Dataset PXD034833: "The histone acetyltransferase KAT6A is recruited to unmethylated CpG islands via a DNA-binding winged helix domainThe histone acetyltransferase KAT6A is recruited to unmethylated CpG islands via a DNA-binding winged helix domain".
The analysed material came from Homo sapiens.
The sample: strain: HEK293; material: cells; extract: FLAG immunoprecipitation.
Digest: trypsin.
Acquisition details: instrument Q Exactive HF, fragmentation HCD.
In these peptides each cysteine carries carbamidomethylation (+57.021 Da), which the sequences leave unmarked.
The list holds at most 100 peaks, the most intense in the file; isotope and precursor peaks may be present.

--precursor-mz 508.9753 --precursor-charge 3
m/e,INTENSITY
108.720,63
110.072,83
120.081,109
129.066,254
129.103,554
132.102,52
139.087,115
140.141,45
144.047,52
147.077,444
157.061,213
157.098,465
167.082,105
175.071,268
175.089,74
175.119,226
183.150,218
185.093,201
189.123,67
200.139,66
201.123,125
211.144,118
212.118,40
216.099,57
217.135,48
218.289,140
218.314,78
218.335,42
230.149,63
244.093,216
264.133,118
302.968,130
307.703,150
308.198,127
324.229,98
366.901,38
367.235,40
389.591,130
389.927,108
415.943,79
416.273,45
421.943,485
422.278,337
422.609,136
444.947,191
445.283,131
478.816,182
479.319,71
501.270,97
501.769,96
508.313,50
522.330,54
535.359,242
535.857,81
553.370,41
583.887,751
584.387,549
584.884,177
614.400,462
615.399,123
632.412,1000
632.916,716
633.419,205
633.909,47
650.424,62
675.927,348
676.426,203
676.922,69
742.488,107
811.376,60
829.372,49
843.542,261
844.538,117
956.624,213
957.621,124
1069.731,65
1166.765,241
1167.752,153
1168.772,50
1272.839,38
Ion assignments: a2 147.077, b2-H2O 157.061, SP-CO internal 157.098, SP-H2O internal 167.082, b2 175.071, y1 175.119, PI-CO internal 183.150, SP internal 185.093, y3-NH3²⁺ 200.139, PI internal 211.144, TK internal 230.149, b3-H2O 244.093, y5²⁺ 307.703, PPI internal 308.198, PIL internal 324.229, y11³⁺ 421.943, y11³⁺ M+1 422.278, y11³⁺ M+2 422.609, y8²⁺ 478.816, y8²⁺ M+1 479.319, PPILT internal 522.330, y9²⁺ 535.359, y9²⁺ M+1 535.857, PILTK internal 553.370, y10²⁺ 583.887, y10²⁺ M+1 584.387, y10²⁺ M+2 584.884, y5 614.400, y5 M+1 615.399, y11²⁺ 632.412, y11²⁺ M+1 632.916, y11²⁺ M+2 633.419, PPILTK internal 650.424, y12²⁺ 675.927, y12²⁺ M+1 676.426, y12²⁺ M+2 676.922, y6 742.488, y7 843.542, y7 M+1 844.538, y8 956.624, y8 M+1 957.621, y10 1166.765
Potential peptides: {"SSSPPILTKPTLKR": "99%"}
Mods: none; Elemental formula: C68H121N19O20; Theoretical neutral mass: 1523.9035 Da; Precursor error: +0.4 ppm; Share of listed intensity explained: 74%; Bonds covered: 9 of 13; Protein match: Histone acetyltransferase KAT6A (KAT6A, Q92794); Observed mass: 1523.904 Da; Order taken from the database: P10-K13